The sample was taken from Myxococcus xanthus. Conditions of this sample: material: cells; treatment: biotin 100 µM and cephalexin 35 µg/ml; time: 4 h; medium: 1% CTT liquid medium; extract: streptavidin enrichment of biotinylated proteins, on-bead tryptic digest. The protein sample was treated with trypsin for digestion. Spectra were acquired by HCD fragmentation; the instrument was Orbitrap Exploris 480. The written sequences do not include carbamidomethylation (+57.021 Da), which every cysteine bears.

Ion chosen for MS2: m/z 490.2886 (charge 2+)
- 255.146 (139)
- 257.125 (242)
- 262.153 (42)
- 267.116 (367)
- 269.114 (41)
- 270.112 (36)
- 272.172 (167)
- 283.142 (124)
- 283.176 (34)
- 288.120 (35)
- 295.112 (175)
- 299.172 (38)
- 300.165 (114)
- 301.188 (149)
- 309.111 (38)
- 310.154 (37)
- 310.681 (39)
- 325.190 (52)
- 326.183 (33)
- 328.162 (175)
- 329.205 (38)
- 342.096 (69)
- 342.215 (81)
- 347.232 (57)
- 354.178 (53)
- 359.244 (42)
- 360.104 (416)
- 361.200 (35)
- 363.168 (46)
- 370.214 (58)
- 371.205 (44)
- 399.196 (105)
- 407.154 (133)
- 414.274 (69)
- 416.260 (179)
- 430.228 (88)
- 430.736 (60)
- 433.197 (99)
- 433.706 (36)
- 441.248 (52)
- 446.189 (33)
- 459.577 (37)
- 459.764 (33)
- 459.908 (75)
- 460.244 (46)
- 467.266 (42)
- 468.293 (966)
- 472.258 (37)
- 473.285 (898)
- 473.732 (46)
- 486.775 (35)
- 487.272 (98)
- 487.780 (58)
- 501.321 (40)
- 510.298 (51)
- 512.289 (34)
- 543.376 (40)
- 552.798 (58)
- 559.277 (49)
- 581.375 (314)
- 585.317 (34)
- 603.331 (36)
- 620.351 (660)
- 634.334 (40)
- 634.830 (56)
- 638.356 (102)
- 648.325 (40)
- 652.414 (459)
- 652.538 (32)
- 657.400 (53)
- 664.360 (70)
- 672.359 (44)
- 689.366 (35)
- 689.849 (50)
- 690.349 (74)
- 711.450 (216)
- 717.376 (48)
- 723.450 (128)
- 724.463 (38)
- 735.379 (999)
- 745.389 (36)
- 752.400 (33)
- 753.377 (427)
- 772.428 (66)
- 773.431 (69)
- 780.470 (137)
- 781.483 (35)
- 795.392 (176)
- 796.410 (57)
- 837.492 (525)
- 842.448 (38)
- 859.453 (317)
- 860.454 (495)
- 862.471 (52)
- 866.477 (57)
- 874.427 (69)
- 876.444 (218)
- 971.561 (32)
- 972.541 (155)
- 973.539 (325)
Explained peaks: 272.172 (y2 +PR), 468.293 (y4 +PV), 581.375 (y5 +L), 652.414 (y6 +A), 723.450 (y7 +A), 780.470 (y8 +G), 837.492 (y9 +G), 257.125 (b4), 328.162 (b5 +A), 399.196 (b6 +A), 255.146 (y2-NH3), 310.154 (b5-H2O), 300.165 (a5), 371.205 (a6)
Top candidate: AAGGAALPVPR [almost certain, 99%]
Mods: none | Elemental formula: C43H74N14O12 | Calculated mass: 978.5611 Da | Error: +1.6 ppm | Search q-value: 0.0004 | From protein: Cytochrome c oxidase subunit 3 family protein (HNV28_35305, A0A7Y4MVC7) | Protein positions: 7-17 | Measured neutral mass: 978.563 Da